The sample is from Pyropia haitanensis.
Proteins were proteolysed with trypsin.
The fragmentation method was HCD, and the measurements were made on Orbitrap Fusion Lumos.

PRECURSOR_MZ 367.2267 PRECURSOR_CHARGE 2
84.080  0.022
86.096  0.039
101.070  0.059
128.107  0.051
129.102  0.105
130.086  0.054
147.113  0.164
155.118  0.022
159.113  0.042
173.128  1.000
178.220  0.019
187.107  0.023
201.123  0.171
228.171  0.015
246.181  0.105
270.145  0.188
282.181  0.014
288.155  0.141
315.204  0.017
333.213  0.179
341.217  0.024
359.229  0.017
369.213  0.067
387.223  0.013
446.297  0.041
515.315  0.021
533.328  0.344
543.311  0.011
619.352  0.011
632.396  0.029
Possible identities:
* TVSLSVK (0.99)
Formula: C32H60N8O11; Bonds covered: 6 of 6; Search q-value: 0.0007; Residues whose order the peaks leave open: none
Labelled peaks: 84.080 -> immonium K-NH3, 86.096 -> immonium L/I, 129.102 -> y1-H2O, 130.086 -> y1-NH3, 147.113 -> y1, 159.113 -> int VS-CO, 173.128 -> a2, 187.107 -> int VS, 201.123 -> b2, 228.171 -> y2-H2O, 246.181 -> y2, 270.145 -> b3-H2O, 288.155 -> b3, 315.204 -> y3-H2O, 333.213 -> y3, 387.223 -> int VSLS, 446.297 -> y4, 515.315 -> y5-H2O, 533.328 -> y5, 632.396 -> y6